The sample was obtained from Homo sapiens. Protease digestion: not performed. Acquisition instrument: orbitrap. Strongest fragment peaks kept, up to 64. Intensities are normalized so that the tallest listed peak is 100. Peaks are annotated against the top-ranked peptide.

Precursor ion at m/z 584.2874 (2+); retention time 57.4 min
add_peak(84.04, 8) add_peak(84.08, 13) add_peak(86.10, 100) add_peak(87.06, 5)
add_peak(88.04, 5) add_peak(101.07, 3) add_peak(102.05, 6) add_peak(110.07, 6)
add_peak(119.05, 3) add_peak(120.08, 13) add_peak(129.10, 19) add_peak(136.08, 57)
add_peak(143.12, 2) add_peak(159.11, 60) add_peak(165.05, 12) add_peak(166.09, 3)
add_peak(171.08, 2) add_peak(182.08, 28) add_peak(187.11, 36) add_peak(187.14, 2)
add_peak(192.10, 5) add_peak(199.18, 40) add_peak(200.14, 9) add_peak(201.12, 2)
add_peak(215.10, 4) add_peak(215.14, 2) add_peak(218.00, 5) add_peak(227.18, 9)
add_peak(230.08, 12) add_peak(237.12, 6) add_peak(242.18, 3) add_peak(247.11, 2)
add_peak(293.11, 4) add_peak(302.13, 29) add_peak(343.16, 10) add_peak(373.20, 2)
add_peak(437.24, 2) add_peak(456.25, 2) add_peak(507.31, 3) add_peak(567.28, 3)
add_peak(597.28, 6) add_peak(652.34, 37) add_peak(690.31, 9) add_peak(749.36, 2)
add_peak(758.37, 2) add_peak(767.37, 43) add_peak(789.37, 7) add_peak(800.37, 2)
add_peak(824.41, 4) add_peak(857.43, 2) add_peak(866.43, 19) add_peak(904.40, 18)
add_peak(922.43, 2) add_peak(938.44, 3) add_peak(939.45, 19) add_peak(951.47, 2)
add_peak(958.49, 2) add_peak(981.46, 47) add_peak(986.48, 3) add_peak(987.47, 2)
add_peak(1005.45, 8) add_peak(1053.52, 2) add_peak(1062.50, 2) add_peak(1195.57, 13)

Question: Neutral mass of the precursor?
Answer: 1166.560 Da, obtained as 2 × (m/z − 1.00728).

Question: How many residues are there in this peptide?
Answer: The peptide is 11 residues long.

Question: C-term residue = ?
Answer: Tyrosine, symbol Y.

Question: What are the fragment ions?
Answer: [(182.08, "y1"), (652.34, "y6"), (767.37, "y7"), (866.43, "y8"), (981.46, "y9"), (187.11, "b2"), (302.13, "b3"), (749.36, "y7-H2O"), (159.11, "a2"), (201.12, "int(SL)"), (215.10, "int(VD)"), (230.08, "int(DGG)"), (86.10, "imm L/I"), (88.04, "imm D"), (136.08, "imm Y")]

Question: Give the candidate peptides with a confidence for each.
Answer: SVDVDGGRSLY
Confidence: 99%